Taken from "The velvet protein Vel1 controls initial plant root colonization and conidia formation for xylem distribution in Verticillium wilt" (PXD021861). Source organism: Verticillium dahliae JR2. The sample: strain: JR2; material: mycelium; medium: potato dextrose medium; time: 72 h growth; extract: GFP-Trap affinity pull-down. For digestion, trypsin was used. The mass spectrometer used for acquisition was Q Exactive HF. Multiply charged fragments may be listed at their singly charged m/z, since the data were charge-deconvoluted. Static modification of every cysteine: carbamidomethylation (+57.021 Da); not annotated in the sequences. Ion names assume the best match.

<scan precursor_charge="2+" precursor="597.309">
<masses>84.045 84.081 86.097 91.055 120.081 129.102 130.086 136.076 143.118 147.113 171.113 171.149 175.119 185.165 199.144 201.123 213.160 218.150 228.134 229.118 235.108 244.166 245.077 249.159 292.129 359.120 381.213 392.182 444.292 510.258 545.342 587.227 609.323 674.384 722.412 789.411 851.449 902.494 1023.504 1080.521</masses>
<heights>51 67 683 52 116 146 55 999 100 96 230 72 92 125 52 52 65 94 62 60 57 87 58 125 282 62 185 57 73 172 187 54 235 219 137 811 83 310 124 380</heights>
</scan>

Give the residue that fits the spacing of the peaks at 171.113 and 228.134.
A difference of 57.021 is observed; it matches glycine (G), residue mass 57.021.

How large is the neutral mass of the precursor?
1192.603 Da, i.e. (m/z − 1.00728) × 2.

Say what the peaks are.
  147.11 y1 +K
  218.15 y2 +A
  381.21 y3 +Y
  510.26 y4 +E
  609.32 y5 +V
  722.41 y6 +I
  851.45 y7 +E
  1023.50 y9 +GD
  1080.52 y10 +G
  171.11 b2 +LG
  228.13 b3 +G
  129.10 y1-H2O
  130.09 y1-NH3
  201.12 y2-NH3
  143.12 a2
  185.17 int(IV-CO)
  213.16 int(IV)
  229.12 int(VE)
  235.11 int(YA)
  245.08 int(DE)
  359.12 int(GGDE)
  392.18 int(VEY)
  84.05 immonium E-H2O
  84.08 immonium K-NH3
  86.10 immonium L/I
  136.08 immonium Y

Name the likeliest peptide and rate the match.
LGGDEIVEYAK [confident, 99%]